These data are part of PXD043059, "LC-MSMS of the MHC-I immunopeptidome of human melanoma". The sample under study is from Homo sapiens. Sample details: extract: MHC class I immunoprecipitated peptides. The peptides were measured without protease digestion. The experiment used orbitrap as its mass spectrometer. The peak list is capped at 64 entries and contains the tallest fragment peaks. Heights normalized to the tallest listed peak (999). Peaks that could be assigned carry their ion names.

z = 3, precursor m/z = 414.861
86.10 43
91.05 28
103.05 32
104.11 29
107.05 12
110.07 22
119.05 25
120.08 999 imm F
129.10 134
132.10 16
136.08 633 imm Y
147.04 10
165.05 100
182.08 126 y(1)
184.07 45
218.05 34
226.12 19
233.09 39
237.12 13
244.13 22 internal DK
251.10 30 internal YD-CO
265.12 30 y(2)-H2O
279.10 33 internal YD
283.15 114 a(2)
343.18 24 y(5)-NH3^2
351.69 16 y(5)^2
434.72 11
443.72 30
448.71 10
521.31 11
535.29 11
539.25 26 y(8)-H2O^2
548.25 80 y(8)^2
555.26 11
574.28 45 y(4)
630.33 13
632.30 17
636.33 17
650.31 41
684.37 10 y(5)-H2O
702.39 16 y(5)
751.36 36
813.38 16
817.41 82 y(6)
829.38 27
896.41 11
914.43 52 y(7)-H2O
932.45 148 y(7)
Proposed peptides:
#1 FYDDKKYTY - 0.99
Formula: C60H79N11O18 | Backbone bonds with an ion: 6 of 8 | Source protein: WD repeat-containing protein 75 (WDR75, Q8IWA0) | Location: 233-241 | Organism: Homo sapiens | Precursor neutral mass: 1241.561 Da | Order not fixed by the main ion series: K6-T8